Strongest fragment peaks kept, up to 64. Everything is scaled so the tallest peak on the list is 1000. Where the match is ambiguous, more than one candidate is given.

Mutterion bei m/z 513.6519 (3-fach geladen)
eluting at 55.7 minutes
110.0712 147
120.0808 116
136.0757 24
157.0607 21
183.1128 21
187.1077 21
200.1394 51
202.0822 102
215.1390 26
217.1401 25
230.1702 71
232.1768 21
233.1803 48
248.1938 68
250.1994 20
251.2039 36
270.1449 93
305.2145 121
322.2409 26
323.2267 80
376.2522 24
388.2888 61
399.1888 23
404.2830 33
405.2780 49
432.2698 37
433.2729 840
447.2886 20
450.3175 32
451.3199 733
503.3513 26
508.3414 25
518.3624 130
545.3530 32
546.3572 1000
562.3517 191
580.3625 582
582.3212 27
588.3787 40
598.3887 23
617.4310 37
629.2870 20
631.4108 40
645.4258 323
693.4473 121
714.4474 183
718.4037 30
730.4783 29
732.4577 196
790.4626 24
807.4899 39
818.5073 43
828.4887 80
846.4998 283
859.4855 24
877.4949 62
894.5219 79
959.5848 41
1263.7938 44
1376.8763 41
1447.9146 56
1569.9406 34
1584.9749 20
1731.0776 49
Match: [+304.2071]-QIVSNLEK[+304.2071] - 55% / [+304.2071]-QLVSNLEK[+304.2071] - 40%
These differ only by I and L, which have the same mass.
Peak labels (best match):
| m/z | ion |
|---|---|
| 187.1077 | internal-VS |
| 202.0822 | internal-SN |
| 305.2145 | tag ion |
| 405.2780 | a1 |
| 433.2729 | b1 |
| 451.3199 | y1 |
| 518.3624 | a2 |
| 546.3572 | b2 |
| 562.3517 | y2-H2O |
| 580.3625 | y2 |
| 617.4310 | a3 |
| 645.4258 | b3 |
| 693.4473 | y3 |
| 714.4474 | b4-H2O |
| 732.4577 | b4 |
| 790.4626 | y4-NH3 |
| 807.4899 | y4 |
| 818.5073 | a5 |
| 828.4887 | b5-H2O |
| 846.4998 | b5 |
| 877.4949 | y5-NH3 |
| 894.5219 | y5 |
| 959.5848 | b6 |

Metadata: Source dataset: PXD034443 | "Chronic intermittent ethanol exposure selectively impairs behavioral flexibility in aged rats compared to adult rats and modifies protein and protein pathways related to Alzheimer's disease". The sample was sourced from Rattus norvegicus. Conditions of this sample: material: hippocampus; time: aged (70 weeks old at start); tmt mix: ethanol gavage and water gavage rats; fraction: 6. Peptides were produced with trypsin as the protease. Instrument = Q Exactive HF.